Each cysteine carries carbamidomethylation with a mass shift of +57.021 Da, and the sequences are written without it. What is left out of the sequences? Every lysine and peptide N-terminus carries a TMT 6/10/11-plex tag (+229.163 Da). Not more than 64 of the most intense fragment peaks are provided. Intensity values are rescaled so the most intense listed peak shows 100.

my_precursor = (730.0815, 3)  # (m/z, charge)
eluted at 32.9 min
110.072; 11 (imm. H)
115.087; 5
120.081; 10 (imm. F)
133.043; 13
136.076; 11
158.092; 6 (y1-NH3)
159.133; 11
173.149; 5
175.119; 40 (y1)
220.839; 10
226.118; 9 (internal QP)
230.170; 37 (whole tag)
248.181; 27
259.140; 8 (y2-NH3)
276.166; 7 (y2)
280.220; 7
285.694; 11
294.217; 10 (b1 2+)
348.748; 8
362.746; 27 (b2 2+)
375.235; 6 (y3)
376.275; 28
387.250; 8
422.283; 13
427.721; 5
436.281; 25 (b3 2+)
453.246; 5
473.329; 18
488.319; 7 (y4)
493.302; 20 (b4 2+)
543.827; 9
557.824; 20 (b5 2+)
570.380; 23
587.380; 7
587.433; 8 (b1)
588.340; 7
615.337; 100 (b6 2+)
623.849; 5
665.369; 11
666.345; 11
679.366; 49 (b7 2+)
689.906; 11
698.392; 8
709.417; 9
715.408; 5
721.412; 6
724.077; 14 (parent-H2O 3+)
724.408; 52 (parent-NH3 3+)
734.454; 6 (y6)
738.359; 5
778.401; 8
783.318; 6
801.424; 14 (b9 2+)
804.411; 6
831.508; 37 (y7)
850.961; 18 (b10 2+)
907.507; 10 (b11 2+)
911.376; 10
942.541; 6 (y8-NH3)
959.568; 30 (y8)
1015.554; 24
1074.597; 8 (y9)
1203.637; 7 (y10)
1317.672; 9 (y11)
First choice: KHFNEDQPFVLVTR
Confidence: 0.99
Calculated mass: 2187.2206 Da
Precursor mass error: +0.9 ppm
Intensity explained: 63%
Bond coverage: 13 of 13
Residues the ladder does not order: none

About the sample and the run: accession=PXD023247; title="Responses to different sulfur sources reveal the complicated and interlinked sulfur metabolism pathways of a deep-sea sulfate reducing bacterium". The material is from Oceanidesulfovibrio marinus. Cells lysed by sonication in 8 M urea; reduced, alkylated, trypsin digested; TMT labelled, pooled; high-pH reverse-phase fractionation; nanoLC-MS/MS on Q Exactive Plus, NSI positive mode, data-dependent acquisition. Experimental condition: run type: fraction series; strain: CS1; material: cells. Proteins were subjected to digestion with trypsin. Instrument and fragmentation method: Q Exactive Plus, HCD.